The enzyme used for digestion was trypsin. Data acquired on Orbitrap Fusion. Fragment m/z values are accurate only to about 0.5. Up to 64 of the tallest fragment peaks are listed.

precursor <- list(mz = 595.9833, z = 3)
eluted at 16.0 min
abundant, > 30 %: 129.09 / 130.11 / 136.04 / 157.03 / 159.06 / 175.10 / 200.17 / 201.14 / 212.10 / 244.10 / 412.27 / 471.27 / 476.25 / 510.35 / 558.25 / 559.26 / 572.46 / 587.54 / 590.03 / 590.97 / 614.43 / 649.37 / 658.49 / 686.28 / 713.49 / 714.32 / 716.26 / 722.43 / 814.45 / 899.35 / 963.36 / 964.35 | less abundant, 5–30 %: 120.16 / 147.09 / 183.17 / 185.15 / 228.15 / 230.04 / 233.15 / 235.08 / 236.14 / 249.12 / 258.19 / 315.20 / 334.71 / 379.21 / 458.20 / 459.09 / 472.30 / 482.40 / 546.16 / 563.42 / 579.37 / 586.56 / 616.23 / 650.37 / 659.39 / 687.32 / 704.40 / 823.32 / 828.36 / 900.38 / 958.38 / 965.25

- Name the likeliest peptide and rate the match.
  ASAIQHILEHQSPAAGR
Conf.: firm, 99%

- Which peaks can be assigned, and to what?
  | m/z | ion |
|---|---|
| 159.06 | b2 |
| 175.10 | y1 |
| 212.10 | b3-H2O |
| 230.04 | b3 |
| 315.20 | a4 |
| 412.27 | y8^2+ |
| 471.27 | y5 or b5 |
| 482.40 | b9^2+ |
| 558.25 | y6 |
| 559.26 | y6 isotope |
| 572.46 | y16^3+ |
| 658.49 | y12^2+ or b12^2+ |
| 686.28 | y7 |
| 704.40 | b7-NH3 |
| 722.43 | y13^2+ |
| 814.45 | y15^2+ |
| 823.32 | y8 |

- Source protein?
  Hat-trick, isoform D (htk, Q9VWP5, Drosophila melanogaster), residues 1438 to 1454.